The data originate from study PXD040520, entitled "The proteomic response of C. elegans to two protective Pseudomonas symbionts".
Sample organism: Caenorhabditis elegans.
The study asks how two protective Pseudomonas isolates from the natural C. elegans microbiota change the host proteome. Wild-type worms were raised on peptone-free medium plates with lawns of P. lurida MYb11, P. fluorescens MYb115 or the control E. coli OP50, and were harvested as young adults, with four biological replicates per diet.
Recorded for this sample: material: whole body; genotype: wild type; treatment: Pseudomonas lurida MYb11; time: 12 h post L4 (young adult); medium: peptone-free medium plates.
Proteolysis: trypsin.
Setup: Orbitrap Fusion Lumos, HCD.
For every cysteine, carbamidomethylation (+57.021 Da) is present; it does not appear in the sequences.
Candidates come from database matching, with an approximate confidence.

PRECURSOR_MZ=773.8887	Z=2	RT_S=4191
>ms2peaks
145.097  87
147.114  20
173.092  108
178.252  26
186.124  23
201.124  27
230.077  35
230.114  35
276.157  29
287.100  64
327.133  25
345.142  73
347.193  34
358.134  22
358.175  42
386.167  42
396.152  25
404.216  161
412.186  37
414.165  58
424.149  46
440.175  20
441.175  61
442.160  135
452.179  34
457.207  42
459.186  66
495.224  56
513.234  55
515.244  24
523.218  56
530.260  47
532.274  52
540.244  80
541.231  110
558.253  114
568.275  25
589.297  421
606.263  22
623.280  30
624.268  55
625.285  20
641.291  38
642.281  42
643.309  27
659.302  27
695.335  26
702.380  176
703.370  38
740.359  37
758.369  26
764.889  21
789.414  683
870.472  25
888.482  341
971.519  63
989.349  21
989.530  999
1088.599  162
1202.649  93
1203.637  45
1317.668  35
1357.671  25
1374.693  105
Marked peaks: 147.114: y1; 276.157: y2; 347.193: y3; 404.216: y4; 532.274: y5; 589.297: y6; 702.380: y7; 789.414: y8; 888.482: y9; 989.530: y10; 1088.599: y11; 1202.649: y12; 1317.668: y13; 1374.693: y14; 173.092: b2; 230.114: b3; 345.142: b4; 459.186: b5; 558.253: b6; 659.302: b7; 758.369: b8; 515.244: y5-NH3; 870.472: y9-H2O; 971.519: y10-H2O; 1357.671: y14-NH3; 327.133: b4-H2O; 441.175: b5-H2O; 442.160: b5-NH3; 540.244: b6-H2O; 541.231: b6-NH3; 641.291: b7-H2O; 642.281: b7-NH3; 740.359: b8-H2O; 145.097: a2; 530.260: a6; 764.889: prec-H2O^2+; 201.124: int(VT); 230.077: int(DN); 287.100: int(GDN); 386.167: int(GDNV)
Ranking:
1) TAGDNVTVSIGQGAEK - 0.99
Modified residues: none
Share of listed intensity explained: 85%
Backbone bonds with an ion: 14 of 15
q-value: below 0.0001
Source protein: Myosin-2 (myo-2, P12845)
Organism: Caenorhabditis elegans
Neutral mass: 1545.763 Da